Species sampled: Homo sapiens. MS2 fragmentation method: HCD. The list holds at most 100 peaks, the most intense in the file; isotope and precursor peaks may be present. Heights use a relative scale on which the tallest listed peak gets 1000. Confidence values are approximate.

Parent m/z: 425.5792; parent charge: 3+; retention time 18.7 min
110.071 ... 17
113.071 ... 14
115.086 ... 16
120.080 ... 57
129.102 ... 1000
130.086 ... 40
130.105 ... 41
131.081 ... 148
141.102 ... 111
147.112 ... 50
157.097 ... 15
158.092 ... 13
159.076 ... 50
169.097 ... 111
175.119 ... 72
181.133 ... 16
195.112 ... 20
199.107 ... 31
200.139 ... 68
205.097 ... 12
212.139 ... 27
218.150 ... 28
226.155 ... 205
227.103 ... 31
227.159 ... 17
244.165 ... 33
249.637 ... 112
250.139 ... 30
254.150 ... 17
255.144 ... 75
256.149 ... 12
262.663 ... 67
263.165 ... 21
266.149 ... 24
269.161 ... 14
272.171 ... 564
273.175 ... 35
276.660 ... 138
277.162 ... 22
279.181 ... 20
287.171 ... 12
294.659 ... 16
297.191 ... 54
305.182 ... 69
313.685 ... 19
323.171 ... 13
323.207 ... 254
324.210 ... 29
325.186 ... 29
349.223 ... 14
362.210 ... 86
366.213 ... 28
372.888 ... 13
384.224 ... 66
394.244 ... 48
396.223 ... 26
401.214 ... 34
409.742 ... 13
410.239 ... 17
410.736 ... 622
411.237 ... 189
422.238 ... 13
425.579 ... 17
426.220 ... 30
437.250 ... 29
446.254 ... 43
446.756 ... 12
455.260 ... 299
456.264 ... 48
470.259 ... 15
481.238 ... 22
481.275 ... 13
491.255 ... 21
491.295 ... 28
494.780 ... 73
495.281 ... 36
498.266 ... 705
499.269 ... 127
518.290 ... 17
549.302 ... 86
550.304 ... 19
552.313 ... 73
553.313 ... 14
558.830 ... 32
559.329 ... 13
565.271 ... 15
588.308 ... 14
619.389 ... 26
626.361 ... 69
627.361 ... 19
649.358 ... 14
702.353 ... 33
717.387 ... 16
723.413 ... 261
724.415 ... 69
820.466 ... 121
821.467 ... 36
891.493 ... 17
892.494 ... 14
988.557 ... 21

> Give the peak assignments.
175.119 y1+ +R, 272.171 y2+ +P, 401.214 y3+ +E, 498.266 y4+ +P, 249.637 y4++, 626.361 y5+ +K, 313.685 y5++, 723.413 y6+ +P, 362.210 y6++, 820.466 y7+ +P, 410.736 y7++, 446.254 y8++ +A, 988.557 y9+ +P, 494.780 y9++, 558.830 y10++ +K, 372.888 y10+++, 159.076 b2+ +SA, 287.171 b3+ +K, 384.224 b4+ +P, 455.260 b5+ +A, 552.313 b6+ +P, 276.660 b6++, 325.186 b7++ +P, 158.092 y1-NH3+, 255.144 y2-NH3+, 481.238 y4-NH3+, 269.161 b3-H2O+, 366.213 b4-H2O+, 437.250 b5-H2O+, 131.081 a2+, 425.579 parent+++, 141.102 PA-CO internal, 169.097 PA internal, 195.112 PP internal, 199.107 PE-CO internal, 200.139 AK internal, 226.155 KP internal, 227.103 PE internal, 266.149 PAP internal, 297.191 AKP internal, 323.207 PPK internal, 394.244 KPAP internal, 491.295 PAPPK internal, 549.302 PPKPE internal, 227.159 KP internal isotope, 250.139 y4++ isotope, 256.149 y2-NH3+ isotope, 273.175 y2+ isotope, 277.162 b6++ isotope, 324.210 PPK internal isotope, 411.237 y7++ isotope, 446.756 y8++ isotope, 456.264 b5+ isotope, 495.281 y9++ isotope, 499.269 y4+ isotope, 550.304 PPKPE internal isotope, 553.313 b6+ isotope, 559.329 y10++ isotope, 627.361 y5+ isotope, 724.415 y6+ isotope, 821.467 y7+ isotope

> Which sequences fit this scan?
SAKPAPPKPEPR
Conf.: 99%